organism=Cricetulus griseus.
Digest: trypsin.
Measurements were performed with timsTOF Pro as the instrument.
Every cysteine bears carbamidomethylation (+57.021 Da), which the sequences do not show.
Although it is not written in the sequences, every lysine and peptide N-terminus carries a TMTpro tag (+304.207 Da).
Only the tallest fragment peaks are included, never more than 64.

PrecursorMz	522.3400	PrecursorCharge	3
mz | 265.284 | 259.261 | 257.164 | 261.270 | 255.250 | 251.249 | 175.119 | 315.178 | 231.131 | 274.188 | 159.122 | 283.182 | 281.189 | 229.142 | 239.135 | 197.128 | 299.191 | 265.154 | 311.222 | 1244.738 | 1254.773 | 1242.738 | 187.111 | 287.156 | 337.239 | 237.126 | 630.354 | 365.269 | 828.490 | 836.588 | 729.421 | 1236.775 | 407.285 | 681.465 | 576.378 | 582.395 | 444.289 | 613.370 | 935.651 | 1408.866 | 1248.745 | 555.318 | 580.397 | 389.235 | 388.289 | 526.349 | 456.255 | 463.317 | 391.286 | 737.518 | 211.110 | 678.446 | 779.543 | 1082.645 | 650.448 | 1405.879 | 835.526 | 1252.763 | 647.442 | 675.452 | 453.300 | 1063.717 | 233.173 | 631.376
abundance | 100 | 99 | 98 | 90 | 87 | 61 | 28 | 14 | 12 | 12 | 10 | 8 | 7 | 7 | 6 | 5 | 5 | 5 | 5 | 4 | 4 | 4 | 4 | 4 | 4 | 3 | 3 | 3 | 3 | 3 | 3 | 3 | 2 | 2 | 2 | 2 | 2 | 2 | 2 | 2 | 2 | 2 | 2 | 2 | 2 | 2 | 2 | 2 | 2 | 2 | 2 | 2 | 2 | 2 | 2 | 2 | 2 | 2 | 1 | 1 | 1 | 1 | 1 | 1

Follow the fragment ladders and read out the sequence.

Given a precursor m/z of 522.3400 and a charge of 3+, the neutral mass equals 1563.998 Da.

In the y series, reading runs from the C-terminus and begins at water plus a proton (19.018):
y1 175.119: +156.101 = R
y2 274.188: +99.069 = V
y(n) 630.354: +356.166 = an open gap
y(n) 729.421: +99.067 = V
y(n) 828.490: +99.069 = V
Intact peptide (MH+) less the final y ion: 736.52 = K(+304.21) with the terminal +304.21

b series read N-terminus first; origin at a proton (1.007):
b1 737.518: +736.511 = K(+304.21) with the terminal +304.21
b2 836.588: +99.070 = V
b3 935.651: +99.063 = V
b4 1063.717: +128.066 = Q

b 1063.717 plus y 274.188 differs from the neutral mass plus two protons by 228.11 = maybe D + L/I, or E + V, or M + P; order not shown

The steps fix KVVQ[gap 228.11]VR, where a mass stands for residues that they leave open.

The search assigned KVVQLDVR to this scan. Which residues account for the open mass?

The gap of 228.11 is LD, calculated 228.111.
The whole peptide comes to 1563.996 Da, against 1563.998 measured.

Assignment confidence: 99%
Explained peaks: {"175.119": "y1", "257.164": "y2-NH3", "274.188": "y2", "580.397": "b5-NH3^2+", "630.354": "y5", "729.421": "y6", "737.518": "b1", "828.490": "y7", "836.588": "b2", "935.651": "b3", "1063.717": "b4"}